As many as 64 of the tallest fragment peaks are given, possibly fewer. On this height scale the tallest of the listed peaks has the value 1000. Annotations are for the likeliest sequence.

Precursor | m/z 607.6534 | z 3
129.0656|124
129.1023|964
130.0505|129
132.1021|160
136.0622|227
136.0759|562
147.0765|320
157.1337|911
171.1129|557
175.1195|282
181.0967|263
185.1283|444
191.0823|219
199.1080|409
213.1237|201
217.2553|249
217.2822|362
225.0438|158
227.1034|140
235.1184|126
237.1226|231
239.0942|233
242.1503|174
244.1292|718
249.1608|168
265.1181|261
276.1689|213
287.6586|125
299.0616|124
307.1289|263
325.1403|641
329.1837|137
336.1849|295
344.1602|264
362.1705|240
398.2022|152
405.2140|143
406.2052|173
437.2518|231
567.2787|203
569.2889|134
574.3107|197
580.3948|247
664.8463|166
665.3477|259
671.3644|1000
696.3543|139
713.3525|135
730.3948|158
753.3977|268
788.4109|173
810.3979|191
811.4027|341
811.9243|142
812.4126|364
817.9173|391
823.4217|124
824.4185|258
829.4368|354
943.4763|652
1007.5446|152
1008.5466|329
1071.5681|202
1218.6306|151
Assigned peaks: 175.12 is y1, 437.25 is y3, 574.31 is y4, 287.66 is y4(2+), 671.36 is y5, 336.18 is y5(2+), 829.44 is y7, 943.48 is y8, 1071.57 is y9, 1218.63 is y10, 730.39 is y12(2+), 811.92 is y13(2+), 199.11 is b2, 362.17 is b3, 812.41 is y7-NH3, 664.85 is y11-H2O(2+), 181.10 is b2-H2O, 344.16 is b3-H2O, 171.11 is a2, 405.21 is internal YLQ, 136.08 is imm Y, 665.35 is y11-H2O(2+) 13C
Plausible peptides: {"PTYLQFKNGTPHYVR": "99%"}
PTMs: none; Molecular formula: C85H125N23O22; Theoretical neutral mass: 1819.9370 Da; Precursor mass error: +0.8 ppm; Intensity explained: 38%; Cleavages seen: 10 of 14; Source protein: Zasp-like motif domain-containing protein (HERILL_LOCUS6172, A0A7R8YRT3); Protein's organism: Hermetia illucens; Neutral mass: 1819.938 Da

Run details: The biological material was derived from Hermetia illucens. Conditions of this sample: material: whole larvae; time: fifth-instar larvae, 24 h after challenge; treatment: untreated control; extract: 8 M urea lysate, ultrafiltration filtrate (peptides). No protease was used to prepare these peptides. MS instrument: Q Exactive HF-X | fragmentation: HCD.